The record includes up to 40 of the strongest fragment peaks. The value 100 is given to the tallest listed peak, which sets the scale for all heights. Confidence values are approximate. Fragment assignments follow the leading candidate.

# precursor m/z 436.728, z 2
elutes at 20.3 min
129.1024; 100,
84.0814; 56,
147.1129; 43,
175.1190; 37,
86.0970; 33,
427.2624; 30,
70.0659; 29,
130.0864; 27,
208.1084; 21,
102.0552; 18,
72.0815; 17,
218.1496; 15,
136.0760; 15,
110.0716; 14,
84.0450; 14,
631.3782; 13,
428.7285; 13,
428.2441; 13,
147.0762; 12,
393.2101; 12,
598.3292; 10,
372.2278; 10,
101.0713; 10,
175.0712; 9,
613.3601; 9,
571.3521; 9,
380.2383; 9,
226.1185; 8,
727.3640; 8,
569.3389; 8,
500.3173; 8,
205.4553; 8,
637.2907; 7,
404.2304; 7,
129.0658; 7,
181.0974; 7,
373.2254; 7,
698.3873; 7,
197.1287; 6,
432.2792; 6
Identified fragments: {"84.05": "imm E-H2O", "84.08": "imm K-NH3", "86.10": "imm L/I", "102.06": "imm E", "110.07": "imm H", "129.10": "y_1-H2O", "130.09": "y_1-NH3", "147.08": "a_2", "147.11": "y_1", "175.07": "b_2", "218.15": "y_2", "393.21": "y_7++", "432.28": "y_4", "569.34": "y_5", "637.29": "b_6-H2O", "698.39": "y_6"}
Call: SSEHTLAK [firm, 99%]
Mods: none
Monoisotopic mass: 871.4399 Da
Intensity explained: 55%
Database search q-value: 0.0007
Protein match: DDB1- and CUL4-associated factor 1 (DCAF1, Q9Y4B6)
Taxon: Homo sapiens
Precursor neutral mass: 871.441 Da

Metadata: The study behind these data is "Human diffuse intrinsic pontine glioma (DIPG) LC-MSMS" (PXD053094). Derived from Homo sapiens. Experimental condition: material: anti-Flag immunoprecipitate from whole-cell lysate; extract: Flag affinity pull-down, SDS-PAGE gel bands. The proteins underwent trypsin digestion. Instrument: Q Exactive HF, HCD.